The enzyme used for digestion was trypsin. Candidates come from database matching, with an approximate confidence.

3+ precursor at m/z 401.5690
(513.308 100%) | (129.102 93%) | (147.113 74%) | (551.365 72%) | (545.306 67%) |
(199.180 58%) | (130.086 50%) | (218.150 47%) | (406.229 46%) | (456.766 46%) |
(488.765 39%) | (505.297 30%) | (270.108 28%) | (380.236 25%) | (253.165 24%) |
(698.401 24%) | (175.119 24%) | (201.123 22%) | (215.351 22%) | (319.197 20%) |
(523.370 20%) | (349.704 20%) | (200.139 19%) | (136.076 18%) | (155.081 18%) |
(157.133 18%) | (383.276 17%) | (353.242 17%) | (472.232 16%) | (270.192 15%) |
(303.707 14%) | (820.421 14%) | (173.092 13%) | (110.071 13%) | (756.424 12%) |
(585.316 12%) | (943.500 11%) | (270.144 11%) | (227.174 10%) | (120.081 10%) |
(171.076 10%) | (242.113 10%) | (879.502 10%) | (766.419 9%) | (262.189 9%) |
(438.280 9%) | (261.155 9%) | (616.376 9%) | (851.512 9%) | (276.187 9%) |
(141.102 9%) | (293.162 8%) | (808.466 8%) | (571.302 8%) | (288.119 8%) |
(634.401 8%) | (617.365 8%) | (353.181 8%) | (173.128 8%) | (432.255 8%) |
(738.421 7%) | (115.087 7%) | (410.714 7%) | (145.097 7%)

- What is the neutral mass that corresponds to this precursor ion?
  1201.685 Da, found by subtracting 1.00728 from the m/z and multiplying the difference by 3.

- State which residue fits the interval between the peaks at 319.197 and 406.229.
  The peaks are 87.032 apart, matching serine (S) with residue mass 87.032.

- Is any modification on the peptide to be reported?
  Yes: oxidation on M6.

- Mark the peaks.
  - y1-H2O, 129.102
- y1-NH3, 130.086
- internal TA-CO, 145.097
- y1, 147.113
- internal TA-H2O, 155.081
- internal TA, 173.092
- a2, 199.180
- y2-H2O, 200.139
- y2-NH3, 201.123
- y2, 218.150
- b2, 227.174
- internal LR, 270.192
- b5^2, 276.187
- y3, 319.197
- b6^2, 349.704
- y7-H2O^2, 353.181
- p-CH4SO^3, 380.236
- b3, 383.276
- y4, 406.229
- y8^2, 410.714
- internal LRPA, 438.280
- y9-CH4SO^2, 456.766
- internal RPAM[Oxidation], 472.232
- y9^2, 488.765
- y5, 505.297
- y10-CH4SO^2, 513.308
- a5, 523.370
- y10^2, 545.306
- b5, 551.365
- b6-CH4SO, 634.401
- b6, 698.401
- y8-CH4SO, 756.424
- y8, 820.421

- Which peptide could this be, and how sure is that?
  #1 LLRPAM[Oxidation]VSTAK (0.99)